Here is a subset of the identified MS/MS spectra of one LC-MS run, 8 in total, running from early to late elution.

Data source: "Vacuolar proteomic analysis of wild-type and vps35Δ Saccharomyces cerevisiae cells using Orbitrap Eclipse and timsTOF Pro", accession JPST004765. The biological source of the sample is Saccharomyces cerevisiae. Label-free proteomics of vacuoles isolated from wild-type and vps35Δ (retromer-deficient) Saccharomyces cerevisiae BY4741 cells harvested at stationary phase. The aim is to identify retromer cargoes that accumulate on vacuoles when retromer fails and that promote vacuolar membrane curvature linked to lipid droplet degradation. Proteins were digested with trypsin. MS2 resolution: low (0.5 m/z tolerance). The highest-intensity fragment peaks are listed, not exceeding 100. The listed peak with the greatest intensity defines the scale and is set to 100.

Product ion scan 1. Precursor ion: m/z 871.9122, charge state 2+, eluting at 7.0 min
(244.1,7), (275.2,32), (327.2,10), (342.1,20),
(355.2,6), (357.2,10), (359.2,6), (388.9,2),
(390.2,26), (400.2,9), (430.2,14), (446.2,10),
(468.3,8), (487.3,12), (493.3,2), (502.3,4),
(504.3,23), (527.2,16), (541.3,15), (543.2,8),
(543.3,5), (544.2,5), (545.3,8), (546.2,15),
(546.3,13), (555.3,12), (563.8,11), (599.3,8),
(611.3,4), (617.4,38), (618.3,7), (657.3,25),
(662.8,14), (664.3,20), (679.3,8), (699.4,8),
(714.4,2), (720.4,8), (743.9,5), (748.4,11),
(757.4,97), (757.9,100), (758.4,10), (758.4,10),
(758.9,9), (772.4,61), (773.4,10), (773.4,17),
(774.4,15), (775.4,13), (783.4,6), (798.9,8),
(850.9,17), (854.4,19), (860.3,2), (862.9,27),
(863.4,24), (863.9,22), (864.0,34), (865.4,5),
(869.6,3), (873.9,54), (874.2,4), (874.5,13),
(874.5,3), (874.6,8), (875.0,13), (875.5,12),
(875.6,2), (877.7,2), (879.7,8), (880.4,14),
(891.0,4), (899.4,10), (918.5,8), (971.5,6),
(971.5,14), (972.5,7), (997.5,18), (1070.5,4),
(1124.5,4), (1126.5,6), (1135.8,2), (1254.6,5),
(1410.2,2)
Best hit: TKPSNEDPQEINDQK
Certainty: secure
Other possibilities: nothing close
Explained peaks:
ion	m/z
y2+	275.2
b3+	327.2
y3+	390.2
y4-NH3+	487.3
y4+	504.3
b10++	563.8
y5+	617.4
y5+ 13C	618.3
b6+	657.3
y13++	757.4
b7+	772.4
b7+ 13C	773.4
b14++	798.9
prec-H2O++	862.9
b8+	869.6
y7+	874.5
y8+	971.5
y8+ 13C	972.5
b9+	997.5
b10+	1126.5

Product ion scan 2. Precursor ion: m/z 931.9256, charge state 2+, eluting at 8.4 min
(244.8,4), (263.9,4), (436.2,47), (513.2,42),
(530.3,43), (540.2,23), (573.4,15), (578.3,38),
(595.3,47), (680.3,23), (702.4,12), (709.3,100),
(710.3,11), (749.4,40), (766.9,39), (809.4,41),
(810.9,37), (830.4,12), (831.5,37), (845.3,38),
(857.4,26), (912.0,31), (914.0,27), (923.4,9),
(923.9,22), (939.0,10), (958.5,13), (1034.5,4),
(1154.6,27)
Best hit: TGSSSSSDPVQEQNGNIR
Certainty: probable
Other possibilities: nothing close
Explained peaks:
ion	m/z
y5+	573.4
b8+	709.3
b8+ 13C	710.3
y15++	809.4
y7+	830.4
y8+	958.5
y10+	1154.6

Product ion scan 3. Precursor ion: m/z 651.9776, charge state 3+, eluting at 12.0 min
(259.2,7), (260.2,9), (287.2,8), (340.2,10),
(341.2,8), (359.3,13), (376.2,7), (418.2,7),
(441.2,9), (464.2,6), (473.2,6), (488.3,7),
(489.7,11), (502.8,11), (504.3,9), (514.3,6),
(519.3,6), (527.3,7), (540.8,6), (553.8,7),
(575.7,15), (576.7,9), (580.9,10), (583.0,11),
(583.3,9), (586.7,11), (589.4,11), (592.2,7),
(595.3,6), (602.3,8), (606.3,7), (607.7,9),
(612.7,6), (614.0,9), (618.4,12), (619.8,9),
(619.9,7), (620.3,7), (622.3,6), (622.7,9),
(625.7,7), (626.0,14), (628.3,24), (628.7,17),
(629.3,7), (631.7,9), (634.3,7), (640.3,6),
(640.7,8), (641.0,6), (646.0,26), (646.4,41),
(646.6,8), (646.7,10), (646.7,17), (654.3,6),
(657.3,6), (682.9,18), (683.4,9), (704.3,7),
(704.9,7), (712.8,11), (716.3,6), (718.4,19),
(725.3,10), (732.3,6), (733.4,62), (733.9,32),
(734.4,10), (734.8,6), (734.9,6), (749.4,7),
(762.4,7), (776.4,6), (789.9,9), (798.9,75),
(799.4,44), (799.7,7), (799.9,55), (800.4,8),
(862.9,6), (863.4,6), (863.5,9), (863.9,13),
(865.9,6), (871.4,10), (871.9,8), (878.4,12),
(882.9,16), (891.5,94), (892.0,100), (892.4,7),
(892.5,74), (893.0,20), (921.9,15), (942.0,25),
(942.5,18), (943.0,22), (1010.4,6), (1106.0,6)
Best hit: ATGQMTERETMETEVIK
Certainty: secure
Other possibilities: nothing close
Explained peaks:
ion	m/z
y2+	260.2
b4-H2O+	340.2
y3+	359.3
y4+	488.3
b9++	502.8
y5+	589.4
y10++	618.4
prec-H2O+++	646.4
y11++	682.9
y6+	718.4
y12++	733.4
y13++	798.9
y14++	862.9
y15++	891.5
y16++	942.0

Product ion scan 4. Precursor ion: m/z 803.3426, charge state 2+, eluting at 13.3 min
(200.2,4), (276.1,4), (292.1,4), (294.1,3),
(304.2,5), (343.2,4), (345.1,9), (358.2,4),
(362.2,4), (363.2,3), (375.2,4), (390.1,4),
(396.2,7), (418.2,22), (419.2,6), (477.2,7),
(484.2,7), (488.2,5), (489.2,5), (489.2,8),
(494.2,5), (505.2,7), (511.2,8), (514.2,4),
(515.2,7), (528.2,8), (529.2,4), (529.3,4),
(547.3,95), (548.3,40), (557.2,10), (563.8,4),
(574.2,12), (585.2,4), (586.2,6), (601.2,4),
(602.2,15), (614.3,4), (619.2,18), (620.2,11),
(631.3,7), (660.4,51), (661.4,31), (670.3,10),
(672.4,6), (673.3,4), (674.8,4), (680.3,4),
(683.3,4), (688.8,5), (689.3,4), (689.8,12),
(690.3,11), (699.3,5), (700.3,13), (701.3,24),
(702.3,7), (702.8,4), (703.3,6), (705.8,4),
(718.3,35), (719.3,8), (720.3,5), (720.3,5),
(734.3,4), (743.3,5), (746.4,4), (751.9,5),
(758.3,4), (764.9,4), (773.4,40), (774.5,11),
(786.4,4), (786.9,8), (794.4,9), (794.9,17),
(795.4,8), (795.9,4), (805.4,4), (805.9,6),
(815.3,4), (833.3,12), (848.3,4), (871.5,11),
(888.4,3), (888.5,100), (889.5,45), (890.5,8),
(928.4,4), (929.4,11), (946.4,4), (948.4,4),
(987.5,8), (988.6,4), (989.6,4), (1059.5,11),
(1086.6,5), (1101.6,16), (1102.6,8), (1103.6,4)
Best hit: DNDC(cam)NVDLIENER
Certainty: secure
Other possibilities: nothing close
Explained peaks:
ion	m/z
y2+	304.2
b3+	345.1
y3+	418.2
y3+ 13C	419.2
a4+	477.2
b4-NH3+	488.2
b4+	505.2
y4+	547.3
y4+ 13C	548.3
b5-H2O+	601.2
b5-NH3+	602.2
b5+	619.2
y5+	660.4
a6+	690.3
b6-H2O+	700.3
b6-NH3+	701.3
b6-NH3+ 13C	702.3
b6+	718.3
b6+ 13C	719.3
y6+	773.4
y6+ 13C	774.5
prec-H2O++	794.4
a7+	805.4
b7-H2O+	815.3
b7+	833.3
y7-NH3+	871.5
y7+	888.5
y7+ 13C	889.5
b8-H2O+	928.4
b8-NH3+	929.4
b8+	946.4
y8+	987.5
y8+ 13C	988.6
b9+	1059.5
y9+	1101.6
y9+ 13C	1102.6

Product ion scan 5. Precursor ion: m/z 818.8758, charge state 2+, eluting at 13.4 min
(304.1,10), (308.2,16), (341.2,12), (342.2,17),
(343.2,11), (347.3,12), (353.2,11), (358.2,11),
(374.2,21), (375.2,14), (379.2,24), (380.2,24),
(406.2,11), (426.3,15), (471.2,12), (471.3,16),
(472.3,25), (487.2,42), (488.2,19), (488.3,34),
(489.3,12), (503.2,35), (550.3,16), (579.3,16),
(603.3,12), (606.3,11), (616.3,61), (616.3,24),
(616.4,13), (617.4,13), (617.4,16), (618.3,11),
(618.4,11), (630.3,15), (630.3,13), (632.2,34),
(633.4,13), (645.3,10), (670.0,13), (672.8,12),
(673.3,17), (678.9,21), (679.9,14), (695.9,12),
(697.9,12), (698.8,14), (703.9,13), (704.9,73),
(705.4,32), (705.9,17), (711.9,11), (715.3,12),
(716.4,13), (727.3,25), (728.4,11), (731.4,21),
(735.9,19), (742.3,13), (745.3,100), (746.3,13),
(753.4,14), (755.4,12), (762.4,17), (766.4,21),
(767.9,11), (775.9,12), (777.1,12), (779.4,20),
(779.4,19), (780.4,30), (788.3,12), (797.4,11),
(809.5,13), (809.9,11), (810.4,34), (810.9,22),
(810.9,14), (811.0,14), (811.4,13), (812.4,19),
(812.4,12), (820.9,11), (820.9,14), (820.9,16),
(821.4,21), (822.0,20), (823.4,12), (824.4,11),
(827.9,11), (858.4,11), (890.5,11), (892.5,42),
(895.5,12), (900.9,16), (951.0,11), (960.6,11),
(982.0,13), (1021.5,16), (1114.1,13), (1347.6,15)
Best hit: IDEEEEIYQFHGK
Certainty: secure
Other possibilities: nothing close
Explained peaks:
ion	m/z
y3+	341.2
b3+	358.2
y4-NH3+	471.3
b4+	487.2
y4+	488.3
y4+ 13C	489.3
y5+	616.4
y11++	704.9
b6-H2O+	727.3
b6-H2O+ 13C	728.4
b6+	745.3
b6+ 13C	746.3
y6-NH3+ or y12++	762.4
y6+	779.4
prec-H2O++	809.9
b7+	858.4
y7+	892.5
y8+	1021.5

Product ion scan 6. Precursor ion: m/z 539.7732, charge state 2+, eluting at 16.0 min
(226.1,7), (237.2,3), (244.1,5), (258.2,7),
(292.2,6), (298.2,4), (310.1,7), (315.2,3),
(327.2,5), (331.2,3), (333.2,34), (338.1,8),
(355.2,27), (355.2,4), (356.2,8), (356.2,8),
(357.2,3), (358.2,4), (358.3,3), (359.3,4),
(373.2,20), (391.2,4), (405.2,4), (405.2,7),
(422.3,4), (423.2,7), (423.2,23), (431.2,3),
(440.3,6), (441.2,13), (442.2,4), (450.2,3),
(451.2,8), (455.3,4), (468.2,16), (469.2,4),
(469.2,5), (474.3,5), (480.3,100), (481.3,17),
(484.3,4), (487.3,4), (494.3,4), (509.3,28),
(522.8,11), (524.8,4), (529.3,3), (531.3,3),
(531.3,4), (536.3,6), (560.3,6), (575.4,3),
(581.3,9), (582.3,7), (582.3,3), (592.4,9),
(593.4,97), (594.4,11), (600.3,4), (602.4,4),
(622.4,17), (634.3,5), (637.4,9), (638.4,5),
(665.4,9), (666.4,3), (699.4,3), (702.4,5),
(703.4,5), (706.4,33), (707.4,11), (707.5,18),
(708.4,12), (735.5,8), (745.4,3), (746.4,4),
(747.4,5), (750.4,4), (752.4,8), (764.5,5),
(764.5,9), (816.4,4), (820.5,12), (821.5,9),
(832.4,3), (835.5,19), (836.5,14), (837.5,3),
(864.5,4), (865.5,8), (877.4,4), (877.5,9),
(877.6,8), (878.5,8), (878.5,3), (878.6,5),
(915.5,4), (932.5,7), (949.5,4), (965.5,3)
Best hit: ENELLFGEK
Certainty: secure
Other possibilities: nothing close
Explained peaks:
ion	m/z
b2-H2O+	226.1
b2+	244.1
y2-H2O+	258.2
y3-H2O+	315.2
y3+	333.2
b3-H2O+	355.2
b3+	373.2
b4-H2O+	468.2
y4+	480.3
y4+ 13C	481.3
y5-H2O+	575.4
b5-H2O+	581.3
y5+	593.4
y5+ 13C	594.4
y6+	706.4
y6+ 13C	707.4
b6+	746.4
y7+	835.5
b8-NH3+	915.5
y8+	949.5

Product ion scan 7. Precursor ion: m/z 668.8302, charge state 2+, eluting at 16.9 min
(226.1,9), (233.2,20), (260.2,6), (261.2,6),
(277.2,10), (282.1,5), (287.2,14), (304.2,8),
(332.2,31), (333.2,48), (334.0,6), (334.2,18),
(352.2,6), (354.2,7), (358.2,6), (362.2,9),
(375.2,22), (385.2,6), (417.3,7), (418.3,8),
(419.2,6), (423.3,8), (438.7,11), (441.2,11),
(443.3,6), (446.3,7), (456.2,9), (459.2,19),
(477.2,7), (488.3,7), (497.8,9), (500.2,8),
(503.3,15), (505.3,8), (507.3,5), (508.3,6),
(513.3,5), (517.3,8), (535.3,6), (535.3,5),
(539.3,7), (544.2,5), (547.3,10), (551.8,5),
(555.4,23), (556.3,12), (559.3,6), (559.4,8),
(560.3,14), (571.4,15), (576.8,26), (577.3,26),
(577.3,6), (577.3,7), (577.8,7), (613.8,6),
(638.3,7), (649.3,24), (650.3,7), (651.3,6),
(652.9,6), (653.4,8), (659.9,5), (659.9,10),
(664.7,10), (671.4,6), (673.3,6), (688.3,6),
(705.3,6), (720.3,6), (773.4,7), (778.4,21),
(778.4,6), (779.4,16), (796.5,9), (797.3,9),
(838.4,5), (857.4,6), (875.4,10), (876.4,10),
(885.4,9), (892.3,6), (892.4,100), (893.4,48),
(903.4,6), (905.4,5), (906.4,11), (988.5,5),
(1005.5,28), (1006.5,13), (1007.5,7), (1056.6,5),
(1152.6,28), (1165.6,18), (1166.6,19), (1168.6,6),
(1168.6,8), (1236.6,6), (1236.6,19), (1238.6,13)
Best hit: AIFINENSDWK
Certainty: secure
Other possibilities: nothing close
Explained peaks:
ion	m/z
a3+	304.2
b3+	332.2
y2+	333.2
a4+	417.3
y8++	503.3
y4-H2O+	517.3
y4+	535.3
b5+	559.4
y9++	576.8
y5+	649.3
y5+ 13C	650.3
prec-H2O++	659.9
b6-NH3+	671.4
b6+	688.3
y6+	778.4
y7-NH3+	875.4
y7+	892.4
y7+ 13C	893.4
y8-NH3+	988.5
y8+	1005.5
y8+ 13C	1006.5
y9+	1152.6

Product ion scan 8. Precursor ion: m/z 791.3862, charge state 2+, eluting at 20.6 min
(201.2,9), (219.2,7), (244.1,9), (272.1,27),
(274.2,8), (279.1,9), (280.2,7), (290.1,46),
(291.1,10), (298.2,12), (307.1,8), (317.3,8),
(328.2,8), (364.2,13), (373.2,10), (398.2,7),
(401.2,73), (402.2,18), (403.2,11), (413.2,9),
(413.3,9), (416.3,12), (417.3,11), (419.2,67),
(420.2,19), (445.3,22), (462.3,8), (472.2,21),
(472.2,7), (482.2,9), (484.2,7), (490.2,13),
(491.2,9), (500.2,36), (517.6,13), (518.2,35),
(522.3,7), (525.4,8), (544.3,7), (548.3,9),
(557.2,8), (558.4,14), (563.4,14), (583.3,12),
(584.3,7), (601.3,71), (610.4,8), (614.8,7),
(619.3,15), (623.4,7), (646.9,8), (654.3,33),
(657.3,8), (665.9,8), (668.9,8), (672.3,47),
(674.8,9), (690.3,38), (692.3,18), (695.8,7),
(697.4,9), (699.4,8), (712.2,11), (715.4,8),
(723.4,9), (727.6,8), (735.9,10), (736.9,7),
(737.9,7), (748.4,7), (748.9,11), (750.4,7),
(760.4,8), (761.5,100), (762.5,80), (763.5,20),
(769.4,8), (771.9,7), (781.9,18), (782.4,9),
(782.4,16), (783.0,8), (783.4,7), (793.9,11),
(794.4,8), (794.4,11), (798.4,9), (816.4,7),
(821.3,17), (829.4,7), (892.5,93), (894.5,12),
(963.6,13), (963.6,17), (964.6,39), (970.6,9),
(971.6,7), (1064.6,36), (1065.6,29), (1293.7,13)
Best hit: EC(cam)EVTAMPTFVLGK
Certainty: secure
Other possibilities: nothing close
Explained peaks:
ion	m/z
b2-H2O+	272.1
b2+	290.1
y3+	317.3
b3-H2O+	401.2
b3-H2O+ 13C	402.2
y4+	416.3
b3+	419.2
b3+ 13C	420.2
a4+	490.2
b4-H2O+	500.2
b4+	518.2
y5+	563.4
b5-H2O+	601.3
b5+	619.3
y12++	646.9
b6-H2O+	672.3
b6+	690.3
y7+	761.5
prec-H2O++	782.4
b7+	821.3
y8+	892.5
y9+	963.6
y10+	1064.6
y10+ 13C	1065.6